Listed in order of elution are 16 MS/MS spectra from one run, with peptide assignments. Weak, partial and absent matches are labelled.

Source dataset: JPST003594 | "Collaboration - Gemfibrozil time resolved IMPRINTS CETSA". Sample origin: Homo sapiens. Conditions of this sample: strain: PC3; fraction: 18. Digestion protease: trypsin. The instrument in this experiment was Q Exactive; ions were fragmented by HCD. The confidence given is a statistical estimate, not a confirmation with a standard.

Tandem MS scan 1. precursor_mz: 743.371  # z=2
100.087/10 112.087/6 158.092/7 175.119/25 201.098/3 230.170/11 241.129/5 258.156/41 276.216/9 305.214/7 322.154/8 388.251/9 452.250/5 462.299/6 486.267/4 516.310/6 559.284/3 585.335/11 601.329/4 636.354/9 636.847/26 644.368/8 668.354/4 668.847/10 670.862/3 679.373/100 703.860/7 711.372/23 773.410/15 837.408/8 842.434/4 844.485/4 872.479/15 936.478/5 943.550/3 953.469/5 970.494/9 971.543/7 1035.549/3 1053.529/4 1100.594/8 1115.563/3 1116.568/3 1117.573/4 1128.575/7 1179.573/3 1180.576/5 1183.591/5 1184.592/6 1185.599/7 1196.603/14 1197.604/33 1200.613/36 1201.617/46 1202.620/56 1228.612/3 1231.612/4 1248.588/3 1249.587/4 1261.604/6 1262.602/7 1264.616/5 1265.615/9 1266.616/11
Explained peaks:
y1 +R: 175.119
y2 +M(ox): 322.154
b1 +(tmtpro)-M(ox): 452.250
b4 +QQE: 837.408
b5 +V: 936.478
b6 +V: 1035.549
y1-NH3: 158.092
y2-CH4SO: 258.156
y4-CH4SO: 486.267
y5-CH4SO: 585.335
y7-CH4SO: 842.434
y8-CH4SO: 970.494
b2-CH4SO: 516.310
b3-CH4SO: 644.368
b4-CH4SO: 773.410
b5-CH4SO: 872.479
b6-CH4SO: 971.543
b7-CH4SO: 1100.594
prec-CH4SO 2+: 711.372
immonium R-NH3: 112.087
cleaved tag: 305.214
Possible sequences:
- (tmtpro)-M(ox)QQEVVEM(ox)R	90%
Backbone bonds with an ion: 6 of 8 | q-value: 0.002

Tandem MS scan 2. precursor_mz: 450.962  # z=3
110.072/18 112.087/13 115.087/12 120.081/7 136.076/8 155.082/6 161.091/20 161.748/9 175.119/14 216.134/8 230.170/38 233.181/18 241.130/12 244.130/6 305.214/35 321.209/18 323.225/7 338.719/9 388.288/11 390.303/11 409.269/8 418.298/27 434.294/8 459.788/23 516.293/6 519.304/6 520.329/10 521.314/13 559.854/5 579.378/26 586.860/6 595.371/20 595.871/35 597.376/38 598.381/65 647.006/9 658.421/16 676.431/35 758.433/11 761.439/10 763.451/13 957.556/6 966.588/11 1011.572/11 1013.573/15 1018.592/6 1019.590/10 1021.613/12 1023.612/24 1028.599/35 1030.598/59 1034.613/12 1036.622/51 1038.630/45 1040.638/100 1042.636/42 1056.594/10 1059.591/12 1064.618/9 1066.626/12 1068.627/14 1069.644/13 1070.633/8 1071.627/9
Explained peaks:
y3 +GAK(tmtpro): 579.378
y4 +P: 676.431
y4 2+: 338.719
b1 +(tmtpro)-I: 418.298
y1-NH3: 434.294
b3-NH3: 658.421
a1: 390.303
immonium R-NH3: 112.087
cleaved tag: 305.214
Possible sequences:
- (tmtpro)-ITRPGAK(tmtpro)	85%
- other	15%
Backbone bonds with an ion: 3 of 6 | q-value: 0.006

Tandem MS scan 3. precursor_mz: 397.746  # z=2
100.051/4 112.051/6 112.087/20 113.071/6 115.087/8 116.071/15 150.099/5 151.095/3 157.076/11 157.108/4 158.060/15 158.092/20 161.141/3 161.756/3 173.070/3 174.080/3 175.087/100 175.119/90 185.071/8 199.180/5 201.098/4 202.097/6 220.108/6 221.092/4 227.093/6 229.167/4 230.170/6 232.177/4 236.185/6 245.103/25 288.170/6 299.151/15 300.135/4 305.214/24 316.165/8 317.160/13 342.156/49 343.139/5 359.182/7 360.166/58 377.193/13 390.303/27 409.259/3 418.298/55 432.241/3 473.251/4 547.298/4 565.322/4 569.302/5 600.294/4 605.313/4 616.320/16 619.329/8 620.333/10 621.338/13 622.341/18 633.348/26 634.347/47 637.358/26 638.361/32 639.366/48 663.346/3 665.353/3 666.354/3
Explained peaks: none made
Possible sequences: no confident match

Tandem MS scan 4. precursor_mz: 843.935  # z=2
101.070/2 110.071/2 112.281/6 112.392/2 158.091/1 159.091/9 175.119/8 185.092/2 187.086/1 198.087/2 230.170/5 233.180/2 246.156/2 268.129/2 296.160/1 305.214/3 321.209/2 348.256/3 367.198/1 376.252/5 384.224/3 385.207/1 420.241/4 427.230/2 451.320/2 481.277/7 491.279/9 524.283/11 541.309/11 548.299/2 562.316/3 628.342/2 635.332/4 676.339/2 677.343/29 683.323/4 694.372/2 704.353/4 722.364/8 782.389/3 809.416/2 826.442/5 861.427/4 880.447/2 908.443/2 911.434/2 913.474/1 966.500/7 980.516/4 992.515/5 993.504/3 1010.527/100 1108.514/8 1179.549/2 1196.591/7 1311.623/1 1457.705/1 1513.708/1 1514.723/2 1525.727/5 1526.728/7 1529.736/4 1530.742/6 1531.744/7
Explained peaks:
y1 +R: 175.119
y2 +A: 246.156
y5 +PPT: 541.309
y6 +S: 628.342
y8 +PT: 826.442
y9 +S: 913.474
y10 +P: 1010.527
y12 +AD: 1196.591
y13 +D: 1311.623
b1 +(tmtpro)-A: 376.252
b2 +D: 491.279
b3 +A: 562.316
b4 +D: 677.343
b6 +PS: 861.427
y1-NH3: 158.091
y4-NH3: 427.230
y5-NH3: 524.283
y8-NH3: 809.416
y10-H2O: 992.515
y10-NH3: 993.504
a1: 348.256
int. PS: 185.092
int. PPT: 296.160
int. PPTA: 367.198
cleaved tag: 305.214
Possible sequences:
- (tmtpro)-ADADPSPTSPPTAR	99%
Backbone bonds with an ion: 10 of 13 | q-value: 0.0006

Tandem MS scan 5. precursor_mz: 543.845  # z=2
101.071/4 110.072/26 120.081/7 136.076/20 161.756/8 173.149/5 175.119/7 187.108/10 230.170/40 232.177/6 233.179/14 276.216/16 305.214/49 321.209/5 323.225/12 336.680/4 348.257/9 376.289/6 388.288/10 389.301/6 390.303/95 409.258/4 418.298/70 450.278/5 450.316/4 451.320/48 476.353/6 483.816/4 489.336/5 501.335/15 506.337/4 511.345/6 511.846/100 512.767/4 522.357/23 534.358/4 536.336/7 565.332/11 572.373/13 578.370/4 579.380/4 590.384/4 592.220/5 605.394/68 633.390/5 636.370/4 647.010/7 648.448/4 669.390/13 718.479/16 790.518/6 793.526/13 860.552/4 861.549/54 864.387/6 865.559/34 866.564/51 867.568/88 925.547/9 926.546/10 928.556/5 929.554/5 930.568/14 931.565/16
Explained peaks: none made
Possible sequences: not identified

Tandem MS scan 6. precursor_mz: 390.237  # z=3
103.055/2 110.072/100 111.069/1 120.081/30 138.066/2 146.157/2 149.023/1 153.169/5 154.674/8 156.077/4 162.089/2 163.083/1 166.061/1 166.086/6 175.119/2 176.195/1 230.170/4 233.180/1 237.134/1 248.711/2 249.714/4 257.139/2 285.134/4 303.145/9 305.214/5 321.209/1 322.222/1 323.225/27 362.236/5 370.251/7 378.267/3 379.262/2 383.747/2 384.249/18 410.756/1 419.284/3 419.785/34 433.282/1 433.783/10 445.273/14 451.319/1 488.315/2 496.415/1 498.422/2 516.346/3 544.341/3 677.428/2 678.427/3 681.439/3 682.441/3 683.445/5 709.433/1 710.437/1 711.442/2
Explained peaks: none made
Possible sequences: none found

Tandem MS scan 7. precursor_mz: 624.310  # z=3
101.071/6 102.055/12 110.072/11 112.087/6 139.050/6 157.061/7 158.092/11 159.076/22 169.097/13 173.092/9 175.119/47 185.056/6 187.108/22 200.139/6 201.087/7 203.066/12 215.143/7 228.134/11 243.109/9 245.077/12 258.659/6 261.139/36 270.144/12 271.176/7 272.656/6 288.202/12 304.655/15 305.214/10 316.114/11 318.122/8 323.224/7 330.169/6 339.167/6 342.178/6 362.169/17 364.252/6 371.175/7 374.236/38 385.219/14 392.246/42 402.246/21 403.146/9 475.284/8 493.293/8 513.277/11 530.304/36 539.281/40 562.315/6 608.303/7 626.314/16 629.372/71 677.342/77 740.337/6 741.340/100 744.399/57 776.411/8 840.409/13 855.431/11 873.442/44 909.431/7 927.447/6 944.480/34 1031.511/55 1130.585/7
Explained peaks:
y1 +R: 175.119
y2 +L: 288.202
y3 +N: 402.246
y4 +Q: 530.304
y5 +V: 629.372
y6 +D: 744.399
y7 +E: 873.442
y8 +A: 944.480
y9 +S: 1031.511
y10 +V: 1130.585
y13 2+ +M(ox)SD: 740.337
b1 +(tmtpro)-S: 392.246
b2 +M(ox): 539.281
b3 +S: 626.314
b4 +D: 741.340
b5 +V: 840.409
b6 +S: 927.447
y1-NH3: 158.092
y2-NH3: 271.176
y3-NH3: 385.219
y4-NH3: 513.277
y7-H2O: 855.431
b2-CH4SO: 475.284
b3-CH4SO: 562.315
b3-H2O: 608.303
b4-CH4SO: 677.342
b5-CH4SO: 776.411
b6-H2O: 909.431
a1: 364.252
int. SA: 159.076
int. VS-H2O: 169.097
int. AE-CO: 173.092
int. SD-H2O: 185.056
int. VS: 187.108
int. VQ-CO: 200.139
int. AE: 201.087
int. SD: 203.066
int. VQ: 228.134
int. QN: 243.109
int. ED: 245.077
int. AED: 316.114
int. VQN: 342.178
int. SAED: 403.146
immonium Q: 101.071
immonium E: 102.055
immonium R-NH3: 112.087
cleaved tag: 305.214
Possible sequences:
- (tmtpro)-SM(ox)SDVSAEDVQNLR	99%
Backbone bonds with an ion: 13 of 13 | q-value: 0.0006

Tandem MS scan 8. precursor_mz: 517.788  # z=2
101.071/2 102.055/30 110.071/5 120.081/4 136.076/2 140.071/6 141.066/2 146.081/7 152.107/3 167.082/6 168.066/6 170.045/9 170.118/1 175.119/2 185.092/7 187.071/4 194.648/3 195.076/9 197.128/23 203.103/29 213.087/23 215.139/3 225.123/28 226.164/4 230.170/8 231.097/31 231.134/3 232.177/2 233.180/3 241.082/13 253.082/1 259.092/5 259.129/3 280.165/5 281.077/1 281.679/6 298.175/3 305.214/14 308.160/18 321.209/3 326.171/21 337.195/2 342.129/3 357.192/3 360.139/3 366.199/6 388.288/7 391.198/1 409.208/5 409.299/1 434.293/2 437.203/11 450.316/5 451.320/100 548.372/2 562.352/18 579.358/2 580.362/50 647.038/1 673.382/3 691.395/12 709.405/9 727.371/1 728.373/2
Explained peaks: none made
Possible sequences: no reliable match

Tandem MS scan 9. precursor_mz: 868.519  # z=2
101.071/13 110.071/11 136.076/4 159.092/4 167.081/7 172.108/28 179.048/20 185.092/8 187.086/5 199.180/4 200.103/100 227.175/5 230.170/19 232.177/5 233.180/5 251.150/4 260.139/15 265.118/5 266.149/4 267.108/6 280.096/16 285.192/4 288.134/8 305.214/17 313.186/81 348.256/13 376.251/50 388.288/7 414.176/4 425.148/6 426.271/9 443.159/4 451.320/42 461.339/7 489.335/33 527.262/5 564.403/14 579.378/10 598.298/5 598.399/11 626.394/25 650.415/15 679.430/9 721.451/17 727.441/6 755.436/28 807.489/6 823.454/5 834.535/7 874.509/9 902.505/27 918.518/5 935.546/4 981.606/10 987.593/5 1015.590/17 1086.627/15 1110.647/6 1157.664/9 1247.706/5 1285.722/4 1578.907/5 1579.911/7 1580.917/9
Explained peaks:
y1 +K(tmtpro): 451.320
y2 +Q: 579.378
y3 +A: 650.415
y4 +A: 721.451
y5 +L: 834.535
y6 +F: 981.606
y7 +E: 1110.647
y8 +H: 1247.706
b1 +(tmtpro)-A: 376.251
b2 +I: 489.335
b3 +H: 626.394
b4 +E: 755.436
b5 +F: 902.505
b6 +L: 1015.590
b7 +A: 1086.627
b8 +A: 1157.664
b9 +Q: 1285.722
a1: 348.256
a2: 461.339
a3: 598.399
a4: 727.441
a5: 874.509
a6: 987.593
int. AQ-CO: 172.108
int. AQ: 200.103
int. IH: 251.150
int. HE: 267.108
int. HEF: 414.176
int. IHEF: 527.262
immonium Q: 101.071
immonium H: 110.071
cleaved tag: 305.214
Possible sequences:
- (tmtpro)-AIHEFLAAQK(tmtpro)	99%
Backbone bonds with an ion: 9 of 9 | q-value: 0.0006

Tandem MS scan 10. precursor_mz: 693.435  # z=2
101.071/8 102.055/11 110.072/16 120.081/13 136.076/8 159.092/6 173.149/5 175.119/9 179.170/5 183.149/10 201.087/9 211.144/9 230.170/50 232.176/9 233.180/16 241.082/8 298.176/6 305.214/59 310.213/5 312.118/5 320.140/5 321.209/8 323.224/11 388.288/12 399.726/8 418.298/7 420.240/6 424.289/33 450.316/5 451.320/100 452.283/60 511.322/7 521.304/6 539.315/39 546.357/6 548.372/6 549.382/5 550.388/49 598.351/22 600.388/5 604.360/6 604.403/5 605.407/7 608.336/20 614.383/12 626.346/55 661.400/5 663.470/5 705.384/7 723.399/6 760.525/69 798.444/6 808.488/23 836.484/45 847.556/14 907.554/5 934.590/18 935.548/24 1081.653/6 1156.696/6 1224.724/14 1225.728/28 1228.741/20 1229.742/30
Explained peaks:
y1 +K(tmtpro): 451.320
y2 +V: 550.388
y3 +I: 663.470
y4 +P: 760.525
y5 +S: 847.556
y6 +S: 934.590
b1 +(tmtpro)-F: 452.283
b2 +S: 539.315
b3 +S: 626.346
b4 +P: 723.399
b5 +I: 836.484
b6 +V: 935.548
b2-H2O: 521.304
b3-H2O: 608.336
b4-H2O: 705.384
a2: 511.322
a3: 598.351
a5: 808.488
a6: 907.554
int. PI-CO: 183.149
int. PI: 211.144
int. SPI: 298.176
int. PIV: 310.213
immonium F: 120.081
cleaved tag: 305.214
Possible sequences:
- (tmtpro)-FSSPIVK(tmtpro)	99%
Backbone bonds with an ion: 6 of 6 | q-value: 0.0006

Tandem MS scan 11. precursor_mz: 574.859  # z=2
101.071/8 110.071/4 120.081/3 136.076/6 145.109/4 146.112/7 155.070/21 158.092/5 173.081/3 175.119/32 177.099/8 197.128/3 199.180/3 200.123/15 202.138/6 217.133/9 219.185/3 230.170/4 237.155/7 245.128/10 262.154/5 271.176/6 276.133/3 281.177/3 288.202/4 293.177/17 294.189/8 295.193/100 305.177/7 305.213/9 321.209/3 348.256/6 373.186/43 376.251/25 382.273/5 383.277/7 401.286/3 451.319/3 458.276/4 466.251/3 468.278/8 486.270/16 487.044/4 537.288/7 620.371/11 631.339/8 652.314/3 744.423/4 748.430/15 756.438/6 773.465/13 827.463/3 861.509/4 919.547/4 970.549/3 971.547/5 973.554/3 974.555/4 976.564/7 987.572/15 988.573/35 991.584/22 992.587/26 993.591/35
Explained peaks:
y1 +R: 175.119
y2 +I: 288.202
y3 +I: 401.286
y6 +PFQ: 773.465
b1 +(tmtpro)-A: 376.251
b3 +PF: 620.371
b4 +Q: 748.430
b5 +I: 861.509
y1-NH3: 158.092
y2-NH3: 271.176
y3-H2O: 383.277
y6-NH3: 756.438
a1: 348.256
immonium Q: 101.071
immonium F: 120.081
cleaved tag: 305.213
Possible sequences:
- (tmtpro)-APFQIIR	95%
Backbone bonds with an ion: 5 of 6 | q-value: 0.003

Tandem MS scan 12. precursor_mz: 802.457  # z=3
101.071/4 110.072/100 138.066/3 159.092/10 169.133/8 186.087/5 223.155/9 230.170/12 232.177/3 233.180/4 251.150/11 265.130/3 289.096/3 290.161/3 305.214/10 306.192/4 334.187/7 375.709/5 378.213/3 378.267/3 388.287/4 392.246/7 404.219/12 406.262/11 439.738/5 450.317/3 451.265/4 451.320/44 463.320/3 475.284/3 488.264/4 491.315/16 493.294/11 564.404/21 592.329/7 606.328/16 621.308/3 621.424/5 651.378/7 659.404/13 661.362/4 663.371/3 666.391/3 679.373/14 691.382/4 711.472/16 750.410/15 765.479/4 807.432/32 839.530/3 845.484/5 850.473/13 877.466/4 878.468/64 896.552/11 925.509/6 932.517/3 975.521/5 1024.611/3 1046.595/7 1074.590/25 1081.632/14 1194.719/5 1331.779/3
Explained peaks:
y1 +K(tmtpro): 451.320
y2 +L: 564.404
y3 +F: 711.472
y4 +Q: 839.530
y5 +G: 896.552
y6 +Q: 1024.611
y7 +G: 1081.632
y8 +L: 1194.719
y9 +H: 1331.779
y9 2+: 666.391
b1 +(tmtpro)-T: 406.262
b2 +S: 493.294
b3 +W: 679.373
b4 +A: 750.410
b5 +G: 807.432
b6 +A: 878.468
b7 +P: 975.521
b8 +V: 1074.590
b9 2+ +H: 606.328
b11 2+ +LG: 691.382
b2-H2O: 475.284
b3-H2O: 661.362
a1: 378.267
a3: 651.378
a6: 850.473
a8: 1046.595
int. GQ: 186.087
int. HL-CO: 223.155
int. HL: 251.150
int. PVH: 334.187
immonium Q: 101.071
immonium H: 110.072
immonium W: 159.092
cleaved tag: 305.214
Possible sequences:
- (tmtpro)-TSWAGAPVHLGQGQFLK(tmtpro)	99%
Backbone bonds with an ion: 16 of 16 | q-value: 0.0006

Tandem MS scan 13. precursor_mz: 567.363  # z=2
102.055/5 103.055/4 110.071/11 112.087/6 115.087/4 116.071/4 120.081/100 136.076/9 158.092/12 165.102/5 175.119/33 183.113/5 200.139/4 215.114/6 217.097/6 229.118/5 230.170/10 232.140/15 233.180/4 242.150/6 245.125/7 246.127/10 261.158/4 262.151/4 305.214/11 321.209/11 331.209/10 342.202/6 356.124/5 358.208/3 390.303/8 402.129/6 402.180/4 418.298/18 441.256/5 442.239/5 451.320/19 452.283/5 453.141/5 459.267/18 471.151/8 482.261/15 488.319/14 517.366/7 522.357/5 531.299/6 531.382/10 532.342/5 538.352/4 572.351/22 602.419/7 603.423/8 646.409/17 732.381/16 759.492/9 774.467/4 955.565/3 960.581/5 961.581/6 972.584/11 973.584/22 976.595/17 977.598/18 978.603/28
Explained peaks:
y1 +R: 175.119
y2 +S: 262.151
y4 +LL: 488.319
b1 +(tmtpro)-L: 418.298
b2 +V: 517.366
b3 +E: 646.409
b4 +L: 759.492
y1-NH3: 158.092
y2-NH3: 245.125
y3-NH3: 358.208
a1: 390.303
immonium E: 102.055
immonium R-NH3: 112.087
cleaved tag: 305.214
Possible sequences:
- (tmtpro)-LVELLSR	90%
- (tmtpro)-IVELISR	10%
These differ only by I and L, which have the same mass.
Backbone bonds with an ion: 6 of 6

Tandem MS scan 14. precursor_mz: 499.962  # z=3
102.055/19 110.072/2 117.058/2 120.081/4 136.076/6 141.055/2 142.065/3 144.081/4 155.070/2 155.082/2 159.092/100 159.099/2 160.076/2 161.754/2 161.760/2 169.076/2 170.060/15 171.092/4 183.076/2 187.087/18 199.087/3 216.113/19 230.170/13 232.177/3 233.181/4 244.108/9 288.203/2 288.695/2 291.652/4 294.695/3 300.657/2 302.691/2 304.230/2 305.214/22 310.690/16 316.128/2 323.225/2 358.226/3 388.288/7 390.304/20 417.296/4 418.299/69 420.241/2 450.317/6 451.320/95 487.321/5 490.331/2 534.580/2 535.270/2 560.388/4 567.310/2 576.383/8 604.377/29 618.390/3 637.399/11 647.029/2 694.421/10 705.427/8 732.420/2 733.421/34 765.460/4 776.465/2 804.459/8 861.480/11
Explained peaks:
y1 +K(tmtpro): 451.320
y2 +W: 637.399
y3 +G: 694.421
y4 +A: 765.460
b1 +(tmtpro)-L: 418.299
b2 +W: 604.377
b3 +E: 733.421
b4 +A: 804.459
b5 +G: 861.480
y2-NH3 2+: 310.690
a1: 390.304
a2: 576.383
a3: 705.427
a4: 776.465
int. GW-CO: 216.113
int. GW: 244.108
int. WE: 316.128
immonium E: 102.055
immonium W: 159.092
cleaved tag: 305.214
Possible sequences:
- (tmtpro)-LWEAGWK(tmtpro)	99%
Backbone bonds with an ion: 6 of 6 | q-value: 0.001

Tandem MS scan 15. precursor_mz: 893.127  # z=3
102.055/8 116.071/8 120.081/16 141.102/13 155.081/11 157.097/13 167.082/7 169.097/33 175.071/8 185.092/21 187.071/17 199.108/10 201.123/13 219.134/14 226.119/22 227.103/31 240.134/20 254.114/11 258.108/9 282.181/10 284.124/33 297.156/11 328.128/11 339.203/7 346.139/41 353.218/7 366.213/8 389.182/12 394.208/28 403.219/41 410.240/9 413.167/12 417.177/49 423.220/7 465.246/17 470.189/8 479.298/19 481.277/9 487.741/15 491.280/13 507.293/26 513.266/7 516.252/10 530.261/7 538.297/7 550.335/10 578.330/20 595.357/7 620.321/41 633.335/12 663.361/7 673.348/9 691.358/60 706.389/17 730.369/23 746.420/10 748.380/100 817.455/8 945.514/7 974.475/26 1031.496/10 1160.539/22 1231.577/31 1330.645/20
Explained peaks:
y2 +SL: 219.134
y4 +PS: 403.219
b2 +(tmtpro)-GE: 491.280
b3 +E: 620.321
b4 +A: 691.358
b5 +G: 748.380
b7 +PE: 974.475
b8 +G: 1031.496
b9 +E: 1160.539
b10 +A: 1231.577
b11 +V: 1330.645
y2-H2O: 201.123
y5-H2O: 513.266
b4-H2O: 673.348
b5-H2O: 730.369
a4: 663.361
int. AGP: 226.119
int. PAA: 240.134
int. EAG: 258.108
int. PAL: 282.181
int. GPE: 284.124
int. AQP: 297.156
int. AVPA: 339.203
int. PALA: 353.218
int. PAGPA: 394.208
int. LAQP: 410.240
int. PEGE: 413.167
int. PAAPAG: 465.246
int. PALAQ: 481.277
int. PAGPAL: 507.293
int. PALAQP: 578.330
immonium E: 102.055
Possible sequences:
- (tmtpro)-GEEAGPEGEAVPAAPAGPALAQPSSL	90%
Backbone bonds with an ion: 11 of 25 | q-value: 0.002

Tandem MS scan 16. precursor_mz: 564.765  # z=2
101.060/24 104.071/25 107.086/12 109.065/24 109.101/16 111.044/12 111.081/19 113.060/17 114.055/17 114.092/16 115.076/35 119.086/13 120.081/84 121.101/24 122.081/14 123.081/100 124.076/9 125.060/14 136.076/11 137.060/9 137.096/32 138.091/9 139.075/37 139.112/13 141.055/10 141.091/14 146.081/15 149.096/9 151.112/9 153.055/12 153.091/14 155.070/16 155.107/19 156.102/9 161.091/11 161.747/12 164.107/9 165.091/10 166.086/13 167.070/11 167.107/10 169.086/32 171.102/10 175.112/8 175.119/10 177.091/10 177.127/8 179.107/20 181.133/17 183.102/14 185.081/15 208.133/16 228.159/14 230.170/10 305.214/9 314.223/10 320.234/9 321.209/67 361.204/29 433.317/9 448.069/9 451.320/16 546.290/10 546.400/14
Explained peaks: none made
Possible sequences: unassigned